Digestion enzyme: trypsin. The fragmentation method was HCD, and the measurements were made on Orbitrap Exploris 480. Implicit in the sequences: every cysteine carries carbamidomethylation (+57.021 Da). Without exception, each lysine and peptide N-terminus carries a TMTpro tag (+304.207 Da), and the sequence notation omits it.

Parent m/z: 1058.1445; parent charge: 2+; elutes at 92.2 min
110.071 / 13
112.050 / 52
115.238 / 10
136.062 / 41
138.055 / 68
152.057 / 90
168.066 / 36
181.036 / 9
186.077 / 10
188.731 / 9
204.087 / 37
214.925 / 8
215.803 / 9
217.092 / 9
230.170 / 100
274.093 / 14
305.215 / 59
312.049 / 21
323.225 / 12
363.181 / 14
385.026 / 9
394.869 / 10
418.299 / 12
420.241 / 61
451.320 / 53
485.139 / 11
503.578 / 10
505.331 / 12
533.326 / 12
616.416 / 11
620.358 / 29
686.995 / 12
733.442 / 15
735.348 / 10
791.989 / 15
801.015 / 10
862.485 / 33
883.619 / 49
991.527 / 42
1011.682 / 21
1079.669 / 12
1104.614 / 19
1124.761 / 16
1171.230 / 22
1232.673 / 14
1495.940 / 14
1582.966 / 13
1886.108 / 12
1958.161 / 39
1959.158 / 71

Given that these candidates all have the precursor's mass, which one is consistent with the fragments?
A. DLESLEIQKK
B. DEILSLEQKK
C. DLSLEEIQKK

DLSLEEIQKK (C). How many b and y ions does each candidate match? 12 for A, 7 for B and 15 for C.

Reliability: 0.99
Peak labels: {"y1 +K": 451.32, "y2 +K": 883.62, "y3 +Q": 1011.68, "y4 +I": 1124.76, "y7 +LEE": 1495.94, "y8 +S": 1582.97, "y8(2+)": 791.99, "b1 +D": 420.24, "b2 +L": 533.33, "b3 +S": 620.36, "b4 +L": 733.44, "b5 +E": 862.49, "b6 +E": 991.53, "b7 +I": 1104.61, "b8 +Q": 1232.67, "a2": 505.33, "whole tag": 305.22}